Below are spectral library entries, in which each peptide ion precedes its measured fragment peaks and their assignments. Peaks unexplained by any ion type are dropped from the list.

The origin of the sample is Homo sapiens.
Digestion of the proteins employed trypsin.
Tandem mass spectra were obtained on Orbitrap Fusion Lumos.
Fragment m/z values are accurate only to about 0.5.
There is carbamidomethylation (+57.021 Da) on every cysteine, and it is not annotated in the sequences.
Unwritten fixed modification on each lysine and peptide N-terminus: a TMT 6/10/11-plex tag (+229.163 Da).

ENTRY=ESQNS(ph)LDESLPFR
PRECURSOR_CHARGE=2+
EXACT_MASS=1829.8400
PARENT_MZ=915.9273
m/e|Rel. Int.|Ion
1558.65|44|b12-H3PO4
1394.73|154|b10-H2O
1374.67|124|y12-H3PO4
1314.62|164|b10-H3PO4
1281.48|37|b9-H2O
1212.58|79|b8
1159.58|88|y10-H3PO4
1114.50|179|b8-H3PO4
1083.46|209|b7
1045.49|112|y9-H3PO4
985.55|552|b7-H3PO4
976.59|210|y8
906.95|364|parent-H2O(2+)
870.37|48|b6-H3PO4
758.30|54|b5-H3PO4 M+1
757.38|199|b5-H3PO4
749.51|57|y6 M+1
748.44|999|y6
730.44|141|y6-H2O
688.30|165|b4
619.38|424|y5
601.40|46|y5-H2O
574.29|107|b3
532.34|79|y4
446.24|61|b2
419.28|264|y3
402.15|122|y3-NH3
359.25|145|b1
331.22|30|a1
Assignment confidence: 99%